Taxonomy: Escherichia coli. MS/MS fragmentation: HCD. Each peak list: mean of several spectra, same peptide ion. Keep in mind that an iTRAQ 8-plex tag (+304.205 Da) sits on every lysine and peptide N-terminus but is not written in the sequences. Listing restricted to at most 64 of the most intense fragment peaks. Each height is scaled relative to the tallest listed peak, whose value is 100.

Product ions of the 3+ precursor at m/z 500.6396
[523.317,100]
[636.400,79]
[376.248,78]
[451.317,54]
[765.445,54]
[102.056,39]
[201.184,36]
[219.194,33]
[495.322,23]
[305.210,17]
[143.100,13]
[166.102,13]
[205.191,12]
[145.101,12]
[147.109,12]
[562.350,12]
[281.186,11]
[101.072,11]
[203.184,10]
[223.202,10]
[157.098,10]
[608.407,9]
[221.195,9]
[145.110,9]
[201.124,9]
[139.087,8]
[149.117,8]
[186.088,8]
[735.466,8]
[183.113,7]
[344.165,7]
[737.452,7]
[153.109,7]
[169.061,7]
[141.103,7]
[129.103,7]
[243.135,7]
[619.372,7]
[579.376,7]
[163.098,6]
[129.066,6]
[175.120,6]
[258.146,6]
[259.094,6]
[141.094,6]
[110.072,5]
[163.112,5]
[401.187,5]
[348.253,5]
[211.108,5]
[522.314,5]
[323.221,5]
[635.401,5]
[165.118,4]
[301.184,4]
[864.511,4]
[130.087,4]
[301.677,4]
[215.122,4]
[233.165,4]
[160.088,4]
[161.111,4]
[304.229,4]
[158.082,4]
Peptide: AFIEVGQK, 0.99
Mods: only the fixed ones; Calculated mass: 1498.8969 Da; Explained intensity: 61%; Protein match: Biotin carboxyl carrier protein of acetyl-CoA carboxylase (accB, P0ABD8); Position in protein: 101-108; Taxon: Escherichia coli
Fragment matches:
101.072  imm Q
102.056  imm E
129.103  internal VG-CO
157.098  internal VG
186.088  internal GQ
243.135  internal IE
305.210  cleaved tag
348.253  a1
376.248  b1
451.317  y1
495.322  a2
523.317  b2
562.350  y2-NH3
579.376  y2
608.407  a3
619.372  y3-NH3
636.400  b3
735.466  y4
737.452  a4
765.445  b4
864.511  b5